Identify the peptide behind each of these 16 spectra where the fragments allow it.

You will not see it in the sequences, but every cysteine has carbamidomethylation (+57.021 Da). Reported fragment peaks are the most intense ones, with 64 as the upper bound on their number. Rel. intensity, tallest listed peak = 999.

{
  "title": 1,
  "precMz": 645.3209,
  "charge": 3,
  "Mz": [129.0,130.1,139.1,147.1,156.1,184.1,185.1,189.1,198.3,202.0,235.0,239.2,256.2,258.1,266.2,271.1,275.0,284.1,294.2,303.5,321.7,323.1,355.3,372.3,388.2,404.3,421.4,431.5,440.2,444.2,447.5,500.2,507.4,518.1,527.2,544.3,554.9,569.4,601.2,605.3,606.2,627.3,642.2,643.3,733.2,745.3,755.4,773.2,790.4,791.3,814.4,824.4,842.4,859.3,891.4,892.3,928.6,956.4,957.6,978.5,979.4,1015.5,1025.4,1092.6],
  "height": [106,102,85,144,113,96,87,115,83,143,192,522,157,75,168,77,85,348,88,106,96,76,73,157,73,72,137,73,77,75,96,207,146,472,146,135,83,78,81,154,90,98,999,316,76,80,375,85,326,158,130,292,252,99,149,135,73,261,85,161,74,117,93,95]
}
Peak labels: 129.0 (y1-H2O or b2^2) | 147.1 (y1) | 239.2 (b2-NH3) | 256.2 (b2) | 266.2 (y2-H2O) | 284.1 (y2) | 321.7 (b6^2) | 404.3 (y3-NH3) | 440.2 (b4) | 500.2 (y4-H2O) | 518.1 (y4) | 527.2 (b5) | 601.2 (b12^2) | 605.3 (y5) | 642.2 (b6) | 643.3 (b6 iso1) | 755.4 (b7) | 790.4 (y7) | 814.4 (a8) | 824.4 (b8-H2O) | 842.4 (b8) | 891.4 (y8) | 956.4 (b9) | 957.6 (b9 iso1) | 978.5 (y9) | 979.4 (y9 iso1) | 1025.4 (b10-H2O) | 1092.6 (y10)
First choice: VRPSSDLSNSTGQSPHHK
Probability correct: 0.99
Chemical formula: C79H128N28O29; Theoretical neutral mass: 1932.9402 Da; Protein: MAP/microtubule affinity-regulating kinase 3 (Mark3, Q8VHF0)

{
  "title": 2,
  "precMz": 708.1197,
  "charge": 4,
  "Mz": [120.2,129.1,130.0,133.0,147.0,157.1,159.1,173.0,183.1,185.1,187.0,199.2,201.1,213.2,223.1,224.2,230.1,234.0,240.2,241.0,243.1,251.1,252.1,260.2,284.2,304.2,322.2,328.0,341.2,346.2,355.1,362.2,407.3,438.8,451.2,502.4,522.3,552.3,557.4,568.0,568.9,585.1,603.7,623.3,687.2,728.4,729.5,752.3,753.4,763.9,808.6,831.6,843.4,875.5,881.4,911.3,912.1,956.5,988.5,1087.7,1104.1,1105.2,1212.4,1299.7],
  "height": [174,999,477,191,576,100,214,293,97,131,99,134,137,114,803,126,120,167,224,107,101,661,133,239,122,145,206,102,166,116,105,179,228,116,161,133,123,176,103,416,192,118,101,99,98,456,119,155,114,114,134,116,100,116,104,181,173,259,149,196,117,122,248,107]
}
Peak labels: 120.2 (imm(F)) | 129.1 (y1-H2O) | 147.0 (y1) | 223.1 (a2) | 251.1 (b2) | 260.2 (y2) | 304.2 (b3-H2O) | 322.2 (b3) | 407.3 (y3) | 451.2 (b4) | 522.3 (y4) | 552.3 (b5) | 568.0 (y9^2) | 623.3 (b6) | 752.3 (b7) | 808.6 (b21^3) | 881.4 (b8) | 911.3 (y15^2) | 1104.1 (y18^2) | 1212.4 (b21^2)
First choice: HLAETAEEKDTELLDLRETIDFLK
Probability correct: 0.99
Chemical formula: C124H201N31O44; Theoretical neutral mass: 2828.4444 Da

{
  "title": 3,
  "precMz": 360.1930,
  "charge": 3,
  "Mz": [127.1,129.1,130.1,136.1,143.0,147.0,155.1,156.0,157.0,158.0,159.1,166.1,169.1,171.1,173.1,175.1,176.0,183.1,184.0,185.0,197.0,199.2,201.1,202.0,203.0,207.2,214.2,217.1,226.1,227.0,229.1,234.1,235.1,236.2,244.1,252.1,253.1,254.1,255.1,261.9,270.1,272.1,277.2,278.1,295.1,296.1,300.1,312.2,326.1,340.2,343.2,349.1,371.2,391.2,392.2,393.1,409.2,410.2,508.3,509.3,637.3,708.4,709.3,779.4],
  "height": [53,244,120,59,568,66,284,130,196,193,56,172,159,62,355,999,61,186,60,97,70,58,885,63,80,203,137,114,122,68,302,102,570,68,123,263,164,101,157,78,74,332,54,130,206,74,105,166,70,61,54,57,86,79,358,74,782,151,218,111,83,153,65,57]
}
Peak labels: 175.1 (y1) | 201.1 (a2) | 229.1 (b2) | 272.1 (a3) | 277.2 (b6-H2O^2) | 295.1 (y2-NH3) | 300.1 (b3) | 312.2 (y2) | 343.2 (a4) | 371.2 (b4) | 391.2 (y3-H2O) | 392.2 (y3-NH3) | 393.1 (y3-NH3 iso1) | 409.2 (y3) | 410.2 (y3 iso1) | 508.3 (y4) | 637.3 (y5) | 708.4 (y6) | 709.3 (y6 iso1) | 779.4 (y7)
First choice: VEAAAEVPHR
Probability correct: 0.99
Chemical formula: C46H75N15O15; Theoretical neutral mass: 1077.5567 Da

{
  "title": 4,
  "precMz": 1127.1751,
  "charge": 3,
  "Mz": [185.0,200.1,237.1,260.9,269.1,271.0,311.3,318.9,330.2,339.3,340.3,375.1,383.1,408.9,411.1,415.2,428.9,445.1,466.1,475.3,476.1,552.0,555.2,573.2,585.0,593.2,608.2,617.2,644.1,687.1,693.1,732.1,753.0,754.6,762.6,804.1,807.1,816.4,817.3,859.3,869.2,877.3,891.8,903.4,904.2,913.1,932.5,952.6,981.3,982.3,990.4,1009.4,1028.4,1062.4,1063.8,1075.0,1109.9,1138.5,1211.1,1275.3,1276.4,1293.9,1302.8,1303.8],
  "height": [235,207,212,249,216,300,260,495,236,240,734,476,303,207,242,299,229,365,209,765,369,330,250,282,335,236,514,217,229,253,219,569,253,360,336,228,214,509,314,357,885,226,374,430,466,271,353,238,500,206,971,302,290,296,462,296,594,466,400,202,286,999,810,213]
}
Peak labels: 271.0 (b3) | 408.9 (y8^2) | 411.1 (b5-H2O) | 475.3 (y5) | 573.2 (y6-NH3) | 816.4 (y8) | 817.3 (y8 iso1) | 869.2 (b20^2) | 903.4 (y9) | 932.5 (y18^2) | 981.3 (y19^2) | 990.4 (y10) | 1009.4 (y20^2) | 1109.9 (y23^2) | 1138.5 (y24^2) | 1302.8 (y28^2)
First choice: AAQSAFSIPSSGGGSGGPYGSQDSVHSSPEDGVGSR
Probability correct: 0.90
Chemical formula: C139H211N43O56; Theoretical neutral mass: 3378.4985 Da

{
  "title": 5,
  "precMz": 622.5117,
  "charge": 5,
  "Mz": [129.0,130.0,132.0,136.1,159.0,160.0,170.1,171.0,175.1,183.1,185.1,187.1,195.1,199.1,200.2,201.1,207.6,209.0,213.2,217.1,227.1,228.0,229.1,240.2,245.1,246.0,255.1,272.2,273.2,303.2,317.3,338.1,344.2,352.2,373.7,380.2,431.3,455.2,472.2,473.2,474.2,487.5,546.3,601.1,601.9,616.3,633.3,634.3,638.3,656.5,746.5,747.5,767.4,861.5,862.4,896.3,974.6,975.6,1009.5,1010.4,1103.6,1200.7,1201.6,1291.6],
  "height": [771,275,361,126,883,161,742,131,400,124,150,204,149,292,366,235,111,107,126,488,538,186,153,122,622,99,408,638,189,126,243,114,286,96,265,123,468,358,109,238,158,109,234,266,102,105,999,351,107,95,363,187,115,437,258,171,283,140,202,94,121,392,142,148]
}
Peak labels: 175.1 (y1) | 272.2 (a2) | 303.2 (y2) | 317.3 (y5^2) | 373.7 (y6^2) | 431.3 (y3) | 546.3 (y4) | 601.1 (y10^2 or y15^3) | 633.3 (y5) | 634.3 (y5 iso1) | 746.5 (y6) | 747.5 (y6 iso1) | 767.4 (b13^2) | 861.5 (y7) | 862.4 (y7 iso1) | 974.6 (y8) | 975.6 (y8 iso1) | 1103.6 (y9) | 1200.7 (y10) | 1201.6 (y10 iso1) | 1291.6 (b11-NH3)
First choice: WINAGHEEEELKPFVEPELDISDQKR
Probability correct: 0.90
Chemical formula: C138H210N36O46; Theoretical neutral mass: 3107.5200 Da; Protein: MAP/microtubule affinity-regulating kinase 3 (Mark3, Q8VHF0)

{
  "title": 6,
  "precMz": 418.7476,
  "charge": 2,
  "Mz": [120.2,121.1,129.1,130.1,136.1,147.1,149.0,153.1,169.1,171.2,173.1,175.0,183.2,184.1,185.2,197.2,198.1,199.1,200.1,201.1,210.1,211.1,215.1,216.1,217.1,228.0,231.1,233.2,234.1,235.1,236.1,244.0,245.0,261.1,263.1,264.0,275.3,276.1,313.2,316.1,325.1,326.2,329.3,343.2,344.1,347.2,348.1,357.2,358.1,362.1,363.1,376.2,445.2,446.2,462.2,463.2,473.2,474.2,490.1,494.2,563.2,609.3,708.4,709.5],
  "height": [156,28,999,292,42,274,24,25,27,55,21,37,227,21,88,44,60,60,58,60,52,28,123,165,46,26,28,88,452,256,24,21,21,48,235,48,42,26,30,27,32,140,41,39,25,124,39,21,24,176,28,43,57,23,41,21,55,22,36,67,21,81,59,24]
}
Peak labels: 120.2 (imm(F)) | 129.1 (y1-H2O) | 147.1 (y1) | 210.1 (b2-H2O) | 228.0 (b2) | 231.1 (y2-NH3) | 347.2 (y3 or a3) | 357.2 (b3-H2O) | 358.1 (b3-NH3) | 445.2 (y4-NH3) | 446.2 (y4-NH3 iso1) | 473.2 (b4-NH3) | 474.2 (b4-NH3 iso1) | 490.1 (b4) | 609.3 (y5) | 708.4 (y6) | 709.5 (y6 iso1)
First choice: KVFDVTK
Probability correct: 0.80

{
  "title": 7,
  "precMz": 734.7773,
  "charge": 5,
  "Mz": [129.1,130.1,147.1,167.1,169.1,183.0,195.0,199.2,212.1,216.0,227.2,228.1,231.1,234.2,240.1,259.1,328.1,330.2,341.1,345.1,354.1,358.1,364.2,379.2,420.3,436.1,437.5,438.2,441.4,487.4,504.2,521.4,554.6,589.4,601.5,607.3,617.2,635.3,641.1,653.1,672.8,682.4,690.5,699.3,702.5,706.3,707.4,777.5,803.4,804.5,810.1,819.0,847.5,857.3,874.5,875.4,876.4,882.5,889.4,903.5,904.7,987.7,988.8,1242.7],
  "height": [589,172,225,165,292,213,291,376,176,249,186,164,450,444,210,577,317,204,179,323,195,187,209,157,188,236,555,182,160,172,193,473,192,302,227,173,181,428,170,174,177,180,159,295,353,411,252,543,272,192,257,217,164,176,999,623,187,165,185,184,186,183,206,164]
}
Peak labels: 129.1 (y1-H2O) | 147.1 (y1) | 234.2 (y2) | 259.1 (b2-NH3) | 358.1 (b3-NH3) | 420.3 (y4) | 504.2 (b4) | 521.4 (y5) | 601.5 (b10^2) | 635.3 (y6) | 641.1 (y18^3) | 706.3 (y7) | 777.5 (y8) | 819.0 (b13^2) | 847.5 (b7) | 874.5 (y9) | 875.4 (y9 iso1) | 904.7 (y17^2)
First choice: QM[+15.9949]VETELKLICCDILDVLDKHLIPAANTGESK
Probability correct: 0.99
Chemical formula: C157H265N41O53S3; Theoretical neutral mass: 3668.8464 Da; Protein: 14-3-3 protein epsilon (Ywhae, P62260)

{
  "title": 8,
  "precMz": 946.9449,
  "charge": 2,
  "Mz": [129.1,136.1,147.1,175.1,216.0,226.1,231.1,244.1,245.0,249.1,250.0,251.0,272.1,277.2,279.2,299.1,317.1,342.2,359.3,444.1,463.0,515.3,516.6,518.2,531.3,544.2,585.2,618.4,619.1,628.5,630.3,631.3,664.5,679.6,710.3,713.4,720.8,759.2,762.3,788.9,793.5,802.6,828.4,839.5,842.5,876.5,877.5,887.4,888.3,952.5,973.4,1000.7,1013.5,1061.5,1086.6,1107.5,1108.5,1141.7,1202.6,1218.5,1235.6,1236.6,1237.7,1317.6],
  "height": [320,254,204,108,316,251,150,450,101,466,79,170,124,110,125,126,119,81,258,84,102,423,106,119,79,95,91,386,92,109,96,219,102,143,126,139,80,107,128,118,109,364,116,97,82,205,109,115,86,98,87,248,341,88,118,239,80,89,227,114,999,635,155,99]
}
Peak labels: 175.1 (y1) | 216.0 (b2) | 244.1 (y2-H2O) | 299.1 (b3-H2O) | 317.1 (b3) | 342.2 (y3-NH3) | 359.3 (y3) | 515.3 (y5) | 630.3 (y6) | 759.2 (y7) | 788.9 (y15^2) | 839.5 (y16^2) | 887.4 (y8) | 1000.7 (y9) | 1202.6 (y11) | 1235.6 (a12) | 1317.6 (y12)
First choice: SQTSTADSDLKEDGVPSR
Probability correct: 0.99
Chemical formula: C75H125N23O34; Theoretical neutral mass: 1891.8759 Da; Protein: MAP/microtubule affinity-regulating kinase 3 (Mark3, Q8VHF0)

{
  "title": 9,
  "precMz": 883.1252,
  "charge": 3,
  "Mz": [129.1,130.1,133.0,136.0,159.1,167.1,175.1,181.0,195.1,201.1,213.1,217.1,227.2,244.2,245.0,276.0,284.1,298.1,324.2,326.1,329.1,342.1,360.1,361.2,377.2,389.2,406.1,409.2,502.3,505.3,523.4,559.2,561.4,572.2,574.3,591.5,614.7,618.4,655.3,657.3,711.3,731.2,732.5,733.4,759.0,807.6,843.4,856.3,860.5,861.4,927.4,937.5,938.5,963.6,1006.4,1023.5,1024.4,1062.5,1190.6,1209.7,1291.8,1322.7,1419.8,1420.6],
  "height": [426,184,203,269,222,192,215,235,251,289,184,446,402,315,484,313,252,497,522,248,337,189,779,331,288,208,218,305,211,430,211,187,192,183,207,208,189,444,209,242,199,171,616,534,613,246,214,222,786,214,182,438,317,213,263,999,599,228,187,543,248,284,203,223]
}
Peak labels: 136.0 (imm(Y)) | 175.1 (y1) | 195.1 (y3^2) | 329.1 (b3) | 389.2 (y3) | 409.2 (b4-NH3) | 561.4 (y5) | 614.7 (b12^2) | 618.4 (y6) | 711.3 (b7) | 732.5 (y7) | 759.0 (y14^2) | 807.6 (y15^2) | 843.4 (y8-NH3) | 856.3 (y16^2) | 860.5 (y8) | 861.4 (y8 iso1) | 937.5 (b9) | 938.5 (b9 iso1) | 1023.5 (y9) | 1024.4 (y9 iso1) | 1209.7 (y11) | 1322.7 (y12) | 1419.8 (y13) | 1420.6 (y13 iso1)
First choice: AKEPDIGPEPPPPLSVYQNGTATIR
Probability correct: 0.98
Chemical formula: C118H187N31O38; Theoretical neutral mass: 2646.3653 Da; Protein: Caskin-1 (Caskin1, Q8VHK2)

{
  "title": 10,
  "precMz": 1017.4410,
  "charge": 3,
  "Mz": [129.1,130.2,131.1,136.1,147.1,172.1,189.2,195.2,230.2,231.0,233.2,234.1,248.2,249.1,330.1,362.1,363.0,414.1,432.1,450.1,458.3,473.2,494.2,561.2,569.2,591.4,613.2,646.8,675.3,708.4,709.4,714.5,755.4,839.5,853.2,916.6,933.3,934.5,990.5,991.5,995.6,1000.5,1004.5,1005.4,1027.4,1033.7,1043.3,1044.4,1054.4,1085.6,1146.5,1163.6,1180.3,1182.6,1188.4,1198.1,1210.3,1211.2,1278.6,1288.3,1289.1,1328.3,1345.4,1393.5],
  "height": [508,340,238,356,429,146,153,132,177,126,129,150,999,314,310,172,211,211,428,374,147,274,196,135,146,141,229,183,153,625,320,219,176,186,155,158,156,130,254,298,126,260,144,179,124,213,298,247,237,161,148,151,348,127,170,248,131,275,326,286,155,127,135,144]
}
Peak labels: 129.1 (y1-H2O) | 136.1 (imm(Y)) | 147.1 (y1) | 248.2 (y2) | 330.1 (b4) | 363.0 (y3) | 432.1 (y4-H2O) | 450.1 (y4) | 613.2 (y5) | 995.6 (b18-H2O^2) | 1004.5 (b18^2) | 1005.4 (b9-NH3) | 1043.3 (y10) | 1044.4 (y10 iso1) | 1180.3 (y11) | 1278.6 (y23-H2O^2)
First choice: SANGFPYREEEEGAFGEHGSQGTYSDTK
Probability correct: 0.90
Chemical formula: C130H184N36O50; Theoretical neutral mass: 3049.2962 Da; Protein: Microtubule-associated protein 2 (Map2, P15146)

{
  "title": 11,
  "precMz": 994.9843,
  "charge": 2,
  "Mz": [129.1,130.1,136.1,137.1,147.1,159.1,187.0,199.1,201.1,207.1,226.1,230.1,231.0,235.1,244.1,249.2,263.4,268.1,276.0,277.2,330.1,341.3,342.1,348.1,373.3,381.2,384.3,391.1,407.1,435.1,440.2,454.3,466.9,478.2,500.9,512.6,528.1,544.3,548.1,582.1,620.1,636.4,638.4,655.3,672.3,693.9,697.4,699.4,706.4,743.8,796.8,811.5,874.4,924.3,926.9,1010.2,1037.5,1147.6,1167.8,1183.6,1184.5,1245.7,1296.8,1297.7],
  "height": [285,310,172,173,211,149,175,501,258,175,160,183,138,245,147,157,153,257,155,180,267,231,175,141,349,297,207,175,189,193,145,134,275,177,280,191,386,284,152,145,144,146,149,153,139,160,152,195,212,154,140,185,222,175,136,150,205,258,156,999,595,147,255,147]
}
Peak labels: 129.1 (y1-H2O) | 130.1 (y1-NH3) | 147.1 (y1) | 276.0 (y2) | 330.1 (b3) | 373.3 (y3) | 544.3 (y5) | 655.3 (y6-NH3) | 672.3 (y6) | 1183.6 (y11) | 1184.5 (y11 iso1) | 1296.8 (y12) | 1297.7 (y12 iso1)
First choice: EEASFELPGLLMQGNPEK
Probability correct: 0.90
Chemical formula: C87H137N21O30S; Theoretical neutral mass: 1987.9561 Da; Protein: Rab11 family-interacting protein 2 (Rab11fip2, A0A8I6A8W0)

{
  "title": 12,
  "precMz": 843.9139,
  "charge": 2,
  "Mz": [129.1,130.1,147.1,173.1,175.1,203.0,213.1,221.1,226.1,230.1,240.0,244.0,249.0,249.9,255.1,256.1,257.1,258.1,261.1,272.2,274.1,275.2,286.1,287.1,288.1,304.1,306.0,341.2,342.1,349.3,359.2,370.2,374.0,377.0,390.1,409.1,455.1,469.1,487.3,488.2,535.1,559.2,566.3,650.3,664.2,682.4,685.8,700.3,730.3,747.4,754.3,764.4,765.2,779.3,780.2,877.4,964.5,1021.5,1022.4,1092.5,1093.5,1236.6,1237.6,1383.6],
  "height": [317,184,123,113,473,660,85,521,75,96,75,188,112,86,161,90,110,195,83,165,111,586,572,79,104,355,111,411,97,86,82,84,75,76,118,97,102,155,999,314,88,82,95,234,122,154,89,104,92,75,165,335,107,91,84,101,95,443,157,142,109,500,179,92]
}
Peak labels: 129.1 (y1-H2O) | 147.1 (y1) | 175.1 (a2) | 203.0 (b2) | 257.1 (y2-H2O) | 258.1 (y2-NH3) | 275.2 (y2) | 286.1 (b3-H2O) | 304.1 (b3) | 390.1 (y3) | 469.1 (y4-H2O) | 487.3 (y4) | 488.2 (y4 iso1) | 650.3 (y5) | 747.4 (y6-NH3) | 764.4 (y6) | 765.2 (y6 iso1) | 877.4 (y7) | 964.5 (y8) | 1021.5 (y9) | 1022.4 (y9 iso1) | 1092.5 (y10) | 1093.5 (y10 iso1) | 1236.6 (y12) | 1237.6 (y12 iso1) | 1383.6 (y13)
First choice: MATFGSAGSINYPDKK
Probability correct: 0.99
Chemical formula: C74H115N19O24S; Theoretical neutral mass: 1685.8083 Da; Protein: SLIT-ROBO Rho GTPase activating protein 3 (Srgap3, A0A8I6GHT9)

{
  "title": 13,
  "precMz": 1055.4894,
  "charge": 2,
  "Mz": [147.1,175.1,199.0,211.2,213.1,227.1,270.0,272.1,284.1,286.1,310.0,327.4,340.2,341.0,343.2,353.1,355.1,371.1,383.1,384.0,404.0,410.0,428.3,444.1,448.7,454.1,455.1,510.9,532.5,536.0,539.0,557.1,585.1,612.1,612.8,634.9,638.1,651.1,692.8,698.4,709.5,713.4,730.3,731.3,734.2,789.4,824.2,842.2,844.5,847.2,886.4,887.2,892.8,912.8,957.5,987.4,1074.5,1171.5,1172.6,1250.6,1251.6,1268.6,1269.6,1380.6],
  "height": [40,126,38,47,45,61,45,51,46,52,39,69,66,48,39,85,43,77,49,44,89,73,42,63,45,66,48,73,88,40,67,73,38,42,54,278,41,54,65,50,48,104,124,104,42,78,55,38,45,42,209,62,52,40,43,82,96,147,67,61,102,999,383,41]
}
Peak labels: 175.1 (y1) | 272.1 (y2-H2O) | 286.1 (b3) | 355.1 (a4) | 383.1 (b4) | 404.0 (y4) | 634.9 (y14^2) | 713.4 (b8) | 789.4 (y9) | 824.2 (b9-H2O) | 842.2 (b9) | 886.4 (y10) | 887.2 (y10 iso1) | 987.4 (y11) | 1074.5 (y12) | 1171.5 (y13) | 1172.6 (y13 iso1) | 1250.6 (y14-H2O) | 1251.6 (y14-NH3) | 1268.6 (y14) | 1269.6 (y14 iso1)
First choice: LGDPDGTGEPPSTPSGLGAGGDR
Probability correct: 0.99
Chemical formula: C86H136N26O36; Theoretical neutral mass: 2108.9611 Da; Protein: DM1 locus, WD repeat containing (Dmwd, F1M3D2)

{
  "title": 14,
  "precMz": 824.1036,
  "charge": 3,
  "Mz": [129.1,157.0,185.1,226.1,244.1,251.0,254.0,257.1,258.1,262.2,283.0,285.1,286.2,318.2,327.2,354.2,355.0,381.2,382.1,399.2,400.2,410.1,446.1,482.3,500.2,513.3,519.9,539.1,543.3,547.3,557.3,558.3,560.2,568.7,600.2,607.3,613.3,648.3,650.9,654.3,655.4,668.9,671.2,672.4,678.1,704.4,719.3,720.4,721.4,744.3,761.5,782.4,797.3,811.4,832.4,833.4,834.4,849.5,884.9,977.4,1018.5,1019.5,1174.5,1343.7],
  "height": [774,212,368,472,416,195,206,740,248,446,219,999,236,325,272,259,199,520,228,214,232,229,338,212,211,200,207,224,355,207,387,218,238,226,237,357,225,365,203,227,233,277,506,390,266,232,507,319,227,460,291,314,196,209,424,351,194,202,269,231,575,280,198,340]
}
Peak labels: 129.1 (y1-H2O) | 257.1 (a2) | 262.2 (y2) | 285.1 (b2) | 381.2 (b3-H2O) | 399.2 (b3) | 446.1 (y4) | 482.3 (b4-H2O) | 500.2 (b4) | 539.1 (b5-H2O) | 547.3 (y5) | 557.3 (b5) | 613.3 (b12^2) | 648.3 (y6) | 654.3 (b6) | 719.3 (y7) | 761.5 (b16-H2O^2) | 782.4 (b7) | 832.4 (y8) | 1018.5 (y10) | 1019.5 (y10 iso1) | 1174.5 (y12)
First choice: HFNTGPKPSSTAAGVSVIATTALDK
Probability correct: 0.99
Chemical formula: C108H176N30O36; Theoretical neutral mass: 2469.2864 Da; Protein: Serine/threonine-protein kinase DCLK1 (Dclk1, O08875)

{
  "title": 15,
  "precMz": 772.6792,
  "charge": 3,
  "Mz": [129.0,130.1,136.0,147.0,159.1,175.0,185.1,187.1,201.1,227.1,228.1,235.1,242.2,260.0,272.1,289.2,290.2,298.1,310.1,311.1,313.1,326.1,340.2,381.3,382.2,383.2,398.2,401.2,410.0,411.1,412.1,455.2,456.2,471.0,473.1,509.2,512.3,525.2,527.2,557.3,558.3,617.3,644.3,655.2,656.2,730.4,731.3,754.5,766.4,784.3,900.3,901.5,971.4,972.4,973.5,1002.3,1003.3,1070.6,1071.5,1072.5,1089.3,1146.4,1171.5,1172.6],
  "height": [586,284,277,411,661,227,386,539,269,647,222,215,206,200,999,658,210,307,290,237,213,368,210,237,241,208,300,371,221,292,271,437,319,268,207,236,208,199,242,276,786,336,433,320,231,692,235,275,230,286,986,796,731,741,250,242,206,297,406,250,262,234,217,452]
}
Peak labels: 159.1 (a2) | 175.0 (y1) | 187.1 (b2) | 201.1 (y3^2) | 272.1 (y2) | 401.2 (y3) | 473.1 (y9^2) | 617.3 (y13^2) | 644.3 (y6) | 1002.3 (y10) | 1071.5 (b23^2) | 1089.3 (y11) | 1146.4 (y12)
First choice: SVQPEVELSGGSGSGGDEGADEPR
Probability correct: 0.90
Chemical formula: C92H146N28O42; Theoretical neutral mass: 2315.0149 Da; Protein: Neuron navigator 1 (Nav1, D4A5I4)

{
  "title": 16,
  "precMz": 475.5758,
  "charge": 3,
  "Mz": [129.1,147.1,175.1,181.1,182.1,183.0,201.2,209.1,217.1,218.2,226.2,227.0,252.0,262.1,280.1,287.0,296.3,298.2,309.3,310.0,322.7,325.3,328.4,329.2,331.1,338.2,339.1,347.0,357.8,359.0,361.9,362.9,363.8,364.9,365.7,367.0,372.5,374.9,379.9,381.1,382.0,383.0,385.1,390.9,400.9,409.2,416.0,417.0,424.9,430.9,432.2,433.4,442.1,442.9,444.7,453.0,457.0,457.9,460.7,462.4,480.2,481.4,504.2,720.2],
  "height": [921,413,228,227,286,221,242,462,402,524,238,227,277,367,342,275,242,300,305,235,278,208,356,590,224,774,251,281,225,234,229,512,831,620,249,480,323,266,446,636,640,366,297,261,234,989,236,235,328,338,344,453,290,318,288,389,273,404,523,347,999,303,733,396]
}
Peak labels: 129.1 (y1-H2O) | 147.1 (y1) | 201.2 (b2) | 218.2 (y2) | 338.2 (b3) | 409.2 (b4) | 424.9 (y8^2) | 433.4 (y4) | 480.2 (b5) | 481.4 (b5 iso1) | 504.2 (y5)
First choice: VTHAAPQSEASQAK
Probability correct: 0.99
Chemical formula: C59H97N19O22; Theoretical neutral mass: 1423.7056 Da; Protein: Neuron navigator 3 (Nav3, A0A8I6ANV3)

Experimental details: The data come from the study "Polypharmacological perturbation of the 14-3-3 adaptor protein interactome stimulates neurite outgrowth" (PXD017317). Source organism: Rattus norvegicus. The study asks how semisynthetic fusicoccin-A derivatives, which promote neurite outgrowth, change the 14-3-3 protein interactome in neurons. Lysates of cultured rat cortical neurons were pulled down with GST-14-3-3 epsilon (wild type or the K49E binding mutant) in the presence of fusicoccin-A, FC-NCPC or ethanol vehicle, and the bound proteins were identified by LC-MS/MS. Enzymatic digestion was performed using trypsin. Data were collected on Orbitrap Fusion. Fragment tolerance: 0.5 m/z.